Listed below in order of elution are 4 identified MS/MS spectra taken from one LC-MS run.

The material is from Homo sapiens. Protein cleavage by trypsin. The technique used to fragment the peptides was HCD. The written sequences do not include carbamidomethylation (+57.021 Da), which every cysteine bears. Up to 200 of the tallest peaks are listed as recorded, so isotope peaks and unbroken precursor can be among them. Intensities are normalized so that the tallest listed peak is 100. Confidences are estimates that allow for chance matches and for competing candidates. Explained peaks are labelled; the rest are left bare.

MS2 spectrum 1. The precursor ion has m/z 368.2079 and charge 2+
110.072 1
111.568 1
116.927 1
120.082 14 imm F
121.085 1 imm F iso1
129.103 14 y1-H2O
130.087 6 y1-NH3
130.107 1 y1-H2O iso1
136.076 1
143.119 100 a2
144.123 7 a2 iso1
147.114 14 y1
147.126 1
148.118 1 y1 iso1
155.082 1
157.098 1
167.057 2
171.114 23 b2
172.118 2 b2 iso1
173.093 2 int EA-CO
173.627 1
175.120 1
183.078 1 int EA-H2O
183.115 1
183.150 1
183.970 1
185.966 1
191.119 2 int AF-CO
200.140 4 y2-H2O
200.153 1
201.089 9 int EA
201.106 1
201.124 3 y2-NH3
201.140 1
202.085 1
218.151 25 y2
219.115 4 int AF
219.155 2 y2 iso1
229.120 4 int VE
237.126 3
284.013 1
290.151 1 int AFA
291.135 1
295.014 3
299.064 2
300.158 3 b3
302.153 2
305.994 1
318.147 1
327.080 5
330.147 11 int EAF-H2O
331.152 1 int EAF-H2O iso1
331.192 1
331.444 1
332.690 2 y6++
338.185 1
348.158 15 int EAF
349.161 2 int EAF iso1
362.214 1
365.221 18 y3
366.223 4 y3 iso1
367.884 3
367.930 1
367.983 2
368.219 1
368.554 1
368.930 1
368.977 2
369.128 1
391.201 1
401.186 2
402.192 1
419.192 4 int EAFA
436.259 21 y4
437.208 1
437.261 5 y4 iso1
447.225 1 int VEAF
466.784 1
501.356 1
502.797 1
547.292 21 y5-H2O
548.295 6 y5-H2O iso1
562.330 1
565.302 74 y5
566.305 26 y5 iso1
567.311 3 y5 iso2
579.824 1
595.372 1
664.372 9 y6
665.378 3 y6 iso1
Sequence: AVEAFAK
Chance of being right: 0.99
Share of listed intensity explained: 91%

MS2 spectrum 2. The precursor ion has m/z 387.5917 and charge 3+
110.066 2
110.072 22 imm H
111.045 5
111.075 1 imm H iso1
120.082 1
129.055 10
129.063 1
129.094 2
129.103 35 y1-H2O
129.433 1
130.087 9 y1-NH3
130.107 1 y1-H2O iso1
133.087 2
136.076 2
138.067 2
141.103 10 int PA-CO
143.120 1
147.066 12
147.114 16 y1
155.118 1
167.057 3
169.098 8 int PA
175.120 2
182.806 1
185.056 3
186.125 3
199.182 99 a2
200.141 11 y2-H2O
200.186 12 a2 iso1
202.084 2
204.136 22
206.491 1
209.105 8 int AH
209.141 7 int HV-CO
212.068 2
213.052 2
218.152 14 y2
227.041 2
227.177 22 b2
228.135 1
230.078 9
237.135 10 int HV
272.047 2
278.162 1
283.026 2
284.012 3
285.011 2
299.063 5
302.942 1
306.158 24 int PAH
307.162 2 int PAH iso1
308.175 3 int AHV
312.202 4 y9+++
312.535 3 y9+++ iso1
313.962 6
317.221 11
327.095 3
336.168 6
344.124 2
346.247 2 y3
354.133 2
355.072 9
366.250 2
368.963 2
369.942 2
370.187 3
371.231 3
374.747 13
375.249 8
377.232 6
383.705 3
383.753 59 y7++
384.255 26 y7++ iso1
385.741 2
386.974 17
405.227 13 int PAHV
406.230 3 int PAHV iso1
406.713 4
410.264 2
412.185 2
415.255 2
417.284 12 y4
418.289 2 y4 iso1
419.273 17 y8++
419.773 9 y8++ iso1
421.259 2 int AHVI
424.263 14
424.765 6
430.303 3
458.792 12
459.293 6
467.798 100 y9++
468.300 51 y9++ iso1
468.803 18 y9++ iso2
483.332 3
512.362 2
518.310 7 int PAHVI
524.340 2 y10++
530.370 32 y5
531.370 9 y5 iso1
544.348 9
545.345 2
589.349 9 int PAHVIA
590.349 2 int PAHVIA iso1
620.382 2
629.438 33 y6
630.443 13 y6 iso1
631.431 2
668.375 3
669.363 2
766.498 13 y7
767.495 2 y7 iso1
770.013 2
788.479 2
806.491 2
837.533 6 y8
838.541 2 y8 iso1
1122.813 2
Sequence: IIPAHVIAKAK
Chance of being right: 0.99
Share of listed intensity explained: 72%; Protein's organism: Homo sapiens

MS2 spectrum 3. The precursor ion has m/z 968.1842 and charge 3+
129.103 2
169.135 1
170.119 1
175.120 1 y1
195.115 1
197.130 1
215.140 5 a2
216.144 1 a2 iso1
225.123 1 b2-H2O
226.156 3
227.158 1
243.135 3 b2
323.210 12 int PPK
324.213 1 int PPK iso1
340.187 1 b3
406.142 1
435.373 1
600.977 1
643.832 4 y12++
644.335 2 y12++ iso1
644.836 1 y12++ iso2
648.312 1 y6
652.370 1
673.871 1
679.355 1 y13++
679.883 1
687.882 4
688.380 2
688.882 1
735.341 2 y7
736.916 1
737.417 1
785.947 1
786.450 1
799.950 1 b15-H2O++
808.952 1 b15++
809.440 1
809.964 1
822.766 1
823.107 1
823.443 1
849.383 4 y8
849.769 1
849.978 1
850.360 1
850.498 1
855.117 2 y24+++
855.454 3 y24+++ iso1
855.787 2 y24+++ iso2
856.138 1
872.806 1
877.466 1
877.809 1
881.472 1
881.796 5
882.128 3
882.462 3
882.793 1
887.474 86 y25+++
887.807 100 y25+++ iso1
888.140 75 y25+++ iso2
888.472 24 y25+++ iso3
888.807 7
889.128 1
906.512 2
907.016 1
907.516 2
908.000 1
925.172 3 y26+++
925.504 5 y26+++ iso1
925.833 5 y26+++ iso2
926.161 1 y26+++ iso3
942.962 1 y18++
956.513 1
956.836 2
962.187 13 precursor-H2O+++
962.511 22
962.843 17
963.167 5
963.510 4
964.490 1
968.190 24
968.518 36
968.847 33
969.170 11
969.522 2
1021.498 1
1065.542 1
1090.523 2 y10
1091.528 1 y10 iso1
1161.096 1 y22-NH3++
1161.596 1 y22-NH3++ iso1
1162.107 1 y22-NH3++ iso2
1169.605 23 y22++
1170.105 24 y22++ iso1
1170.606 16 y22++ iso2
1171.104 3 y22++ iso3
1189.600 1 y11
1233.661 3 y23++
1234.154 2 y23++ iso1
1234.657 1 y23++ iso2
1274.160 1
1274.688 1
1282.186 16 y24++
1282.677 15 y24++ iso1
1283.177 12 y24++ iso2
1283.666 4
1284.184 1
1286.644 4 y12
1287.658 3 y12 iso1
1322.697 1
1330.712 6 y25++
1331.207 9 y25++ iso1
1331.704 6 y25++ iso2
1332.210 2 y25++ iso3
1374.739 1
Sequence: ELPPKPLSRPQQSSAPVQLNSGSQSNR
Chance of being right: 0.90
Share of listed intensity explained: 69%; Protein's organism: Homo sapiens

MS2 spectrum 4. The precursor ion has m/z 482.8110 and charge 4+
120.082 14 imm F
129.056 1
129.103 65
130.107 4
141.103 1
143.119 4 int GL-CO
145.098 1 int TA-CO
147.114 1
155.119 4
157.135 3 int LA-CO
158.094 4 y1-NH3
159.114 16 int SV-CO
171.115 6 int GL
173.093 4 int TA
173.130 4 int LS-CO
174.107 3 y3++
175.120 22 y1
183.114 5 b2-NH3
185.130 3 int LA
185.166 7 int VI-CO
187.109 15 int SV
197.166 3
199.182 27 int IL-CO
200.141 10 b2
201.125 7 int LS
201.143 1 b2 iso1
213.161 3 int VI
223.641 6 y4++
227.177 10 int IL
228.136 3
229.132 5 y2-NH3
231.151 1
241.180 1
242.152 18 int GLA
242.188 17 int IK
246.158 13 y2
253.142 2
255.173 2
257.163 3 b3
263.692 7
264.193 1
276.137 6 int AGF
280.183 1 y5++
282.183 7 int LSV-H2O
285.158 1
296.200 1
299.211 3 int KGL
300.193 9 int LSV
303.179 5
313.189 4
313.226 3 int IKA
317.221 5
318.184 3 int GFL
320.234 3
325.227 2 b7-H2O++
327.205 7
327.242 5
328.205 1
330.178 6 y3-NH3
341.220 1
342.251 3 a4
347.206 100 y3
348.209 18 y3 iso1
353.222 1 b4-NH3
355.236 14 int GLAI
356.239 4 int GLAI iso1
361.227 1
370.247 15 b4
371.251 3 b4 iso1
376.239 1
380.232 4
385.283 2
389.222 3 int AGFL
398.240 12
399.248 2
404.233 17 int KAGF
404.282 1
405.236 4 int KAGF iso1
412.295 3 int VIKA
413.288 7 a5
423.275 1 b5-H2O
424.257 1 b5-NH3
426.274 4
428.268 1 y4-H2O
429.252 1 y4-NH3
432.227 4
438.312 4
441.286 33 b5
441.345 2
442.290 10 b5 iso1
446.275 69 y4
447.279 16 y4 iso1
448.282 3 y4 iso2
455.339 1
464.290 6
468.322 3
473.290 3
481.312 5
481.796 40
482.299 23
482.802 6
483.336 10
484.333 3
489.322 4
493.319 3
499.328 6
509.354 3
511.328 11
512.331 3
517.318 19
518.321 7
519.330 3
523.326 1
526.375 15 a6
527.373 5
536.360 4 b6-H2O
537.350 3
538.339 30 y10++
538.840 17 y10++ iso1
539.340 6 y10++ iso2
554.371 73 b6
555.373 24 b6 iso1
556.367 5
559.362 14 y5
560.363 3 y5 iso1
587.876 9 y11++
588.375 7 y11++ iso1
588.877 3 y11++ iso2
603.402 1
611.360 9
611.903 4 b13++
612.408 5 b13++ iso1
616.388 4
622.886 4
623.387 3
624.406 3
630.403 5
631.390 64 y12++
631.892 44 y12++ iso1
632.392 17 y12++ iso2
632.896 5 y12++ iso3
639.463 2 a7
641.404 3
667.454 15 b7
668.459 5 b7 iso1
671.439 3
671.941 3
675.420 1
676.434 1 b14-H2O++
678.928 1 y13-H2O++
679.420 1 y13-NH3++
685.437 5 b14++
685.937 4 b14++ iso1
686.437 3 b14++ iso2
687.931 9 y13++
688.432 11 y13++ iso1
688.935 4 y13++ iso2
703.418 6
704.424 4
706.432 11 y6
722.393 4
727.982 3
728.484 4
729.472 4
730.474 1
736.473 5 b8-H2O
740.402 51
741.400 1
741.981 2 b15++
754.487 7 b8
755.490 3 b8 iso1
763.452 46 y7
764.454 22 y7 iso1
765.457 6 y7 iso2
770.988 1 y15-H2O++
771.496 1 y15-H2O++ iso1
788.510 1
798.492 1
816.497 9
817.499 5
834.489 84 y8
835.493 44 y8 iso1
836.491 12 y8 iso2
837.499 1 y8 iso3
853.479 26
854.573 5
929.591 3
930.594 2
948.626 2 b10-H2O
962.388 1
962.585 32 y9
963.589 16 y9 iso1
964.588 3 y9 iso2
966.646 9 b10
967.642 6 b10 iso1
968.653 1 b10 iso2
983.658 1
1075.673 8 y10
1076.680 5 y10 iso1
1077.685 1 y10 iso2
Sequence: AKGLAILSVIKAGFLVTAR
Chance of being right: 0.99
Share of listed intensity explained: 72%; Protein's organism: Homo sapiens